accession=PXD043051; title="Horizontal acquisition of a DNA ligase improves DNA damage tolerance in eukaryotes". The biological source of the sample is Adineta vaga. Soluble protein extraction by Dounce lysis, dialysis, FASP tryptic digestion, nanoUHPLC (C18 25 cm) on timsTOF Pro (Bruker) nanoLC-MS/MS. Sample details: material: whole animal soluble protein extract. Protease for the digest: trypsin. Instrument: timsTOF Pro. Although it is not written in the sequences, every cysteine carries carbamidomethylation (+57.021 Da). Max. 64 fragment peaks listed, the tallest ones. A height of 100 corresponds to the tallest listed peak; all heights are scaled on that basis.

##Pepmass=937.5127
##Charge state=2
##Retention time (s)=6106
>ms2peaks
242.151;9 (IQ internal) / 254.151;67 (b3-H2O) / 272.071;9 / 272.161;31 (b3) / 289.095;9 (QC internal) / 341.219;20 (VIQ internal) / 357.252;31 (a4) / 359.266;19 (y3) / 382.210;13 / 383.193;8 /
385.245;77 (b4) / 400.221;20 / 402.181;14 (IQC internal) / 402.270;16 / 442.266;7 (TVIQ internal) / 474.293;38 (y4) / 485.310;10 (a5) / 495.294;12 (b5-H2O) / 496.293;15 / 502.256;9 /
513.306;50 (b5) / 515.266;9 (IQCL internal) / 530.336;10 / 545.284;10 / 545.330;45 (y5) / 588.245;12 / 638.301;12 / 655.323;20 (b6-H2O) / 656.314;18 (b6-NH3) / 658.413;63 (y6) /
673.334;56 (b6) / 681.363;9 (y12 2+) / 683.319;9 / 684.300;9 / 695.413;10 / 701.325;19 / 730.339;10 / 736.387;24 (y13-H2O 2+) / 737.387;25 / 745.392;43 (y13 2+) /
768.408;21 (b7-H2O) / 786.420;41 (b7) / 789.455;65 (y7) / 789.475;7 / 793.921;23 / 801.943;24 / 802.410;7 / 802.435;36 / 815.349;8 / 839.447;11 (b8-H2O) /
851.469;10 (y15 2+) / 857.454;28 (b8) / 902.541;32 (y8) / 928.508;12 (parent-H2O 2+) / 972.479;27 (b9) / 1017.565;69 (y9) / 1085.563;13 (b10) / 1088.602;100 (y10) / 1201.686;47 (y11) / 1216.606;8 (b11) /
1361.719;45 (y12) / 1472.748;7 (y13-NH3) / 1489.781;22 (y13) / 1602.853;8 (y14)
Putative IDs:
  ATVIQCLADLMLADVLK [99%]
Formula: C82H144N20O25S2 | Theoretical neutral mass: 1873.0053 Da | Error: +3.0 ppm | Cleavages seen: 13 of 16 | Order taken from the database: A1-T2, V15-K17